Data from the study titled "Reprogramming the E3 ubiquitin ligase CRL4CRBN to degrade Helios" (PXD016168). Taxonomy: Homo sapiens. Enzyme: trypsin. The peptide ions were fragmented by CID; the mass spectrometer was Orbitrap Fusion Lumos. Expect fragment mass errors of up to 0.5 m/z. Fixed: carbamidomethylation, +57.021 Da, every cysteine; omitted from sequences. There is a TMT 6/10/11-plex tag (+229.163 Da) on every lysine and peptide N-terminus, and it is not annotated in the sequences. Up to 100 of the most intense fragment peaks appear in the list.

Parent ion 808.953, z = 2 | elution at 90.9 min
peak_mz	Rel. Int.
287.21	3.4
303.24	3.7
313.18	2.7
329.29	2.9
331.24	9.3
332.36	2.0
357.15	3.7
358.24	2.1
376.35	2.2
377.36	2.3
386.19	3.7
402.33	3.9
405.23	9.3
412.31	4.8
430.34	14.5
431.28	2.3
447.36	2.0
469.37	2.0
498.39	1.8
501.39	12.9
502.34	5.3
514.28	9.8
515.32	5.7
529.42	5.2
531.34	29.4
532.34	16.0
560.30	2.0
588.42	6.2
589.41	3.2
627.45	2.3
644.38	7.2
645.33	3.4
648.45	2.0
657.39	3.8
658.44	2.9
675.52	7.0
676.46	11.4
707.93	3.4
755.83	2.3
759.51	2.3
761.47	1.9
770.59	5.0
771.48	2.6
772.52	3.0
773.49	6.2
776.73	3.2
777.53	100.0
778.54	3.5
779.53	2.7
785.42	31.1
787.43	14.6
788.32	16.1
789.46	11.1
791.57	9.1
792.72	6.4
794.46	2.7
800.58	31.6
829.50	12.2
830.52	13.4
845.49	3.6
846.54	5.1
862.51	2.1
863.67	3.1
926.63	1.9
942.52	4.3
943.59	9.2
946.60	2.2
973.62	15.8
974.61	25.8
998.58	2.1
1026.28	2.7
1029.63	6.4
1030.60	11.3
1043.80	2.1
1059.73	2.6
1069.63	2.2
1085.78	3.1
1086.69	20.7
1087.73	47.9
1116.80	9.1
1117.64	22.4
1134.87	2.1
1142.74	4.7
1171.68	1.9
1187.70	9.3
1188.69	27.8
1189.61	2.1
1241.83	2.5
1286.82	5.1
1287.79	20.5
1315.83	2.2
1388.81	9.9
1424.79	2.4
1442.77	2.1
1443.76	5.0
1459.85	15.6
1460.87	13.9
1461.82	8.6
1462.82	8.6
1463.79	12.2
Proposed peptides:
#1 TVASSLGQIPMQR (prob. 0.99)
Modifications: only the fixed ones
Molecular formula: C66[13C]4H122N19[15N]O21S
Bond coverage: 10 of 12
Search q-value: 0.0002
Source protein: Zinc finger protein 346 (ZNF346, Q9UL40)
Position in protein: 270-282
Organism: Homo sapiens
Peak labels:
531.34: y4
644.38: y5
772.52: y6
829.50: y7
942.52: y8
1029.63: y9
1116.80: y10
1187.70: y11
331.24: b1
430.34: b2
501.39: b3
588.42: b4
675.52: b5
845.49: b7
973.62: b8
1086.69: b9
1442.77: b12
514.28: y4-NH3
627.45: y5-NH3
412.31: b2-H2O
657.39: b5-H2O
770.59: b6-H2O
1069.63: b9-NH3
1424.79: b12-H2O
402.33: a2
431.28: b2 iso1
502.34: b3 iso1
589.41: b4 iso1
645.33: y5 iso1
771.48: b6-H2O iso1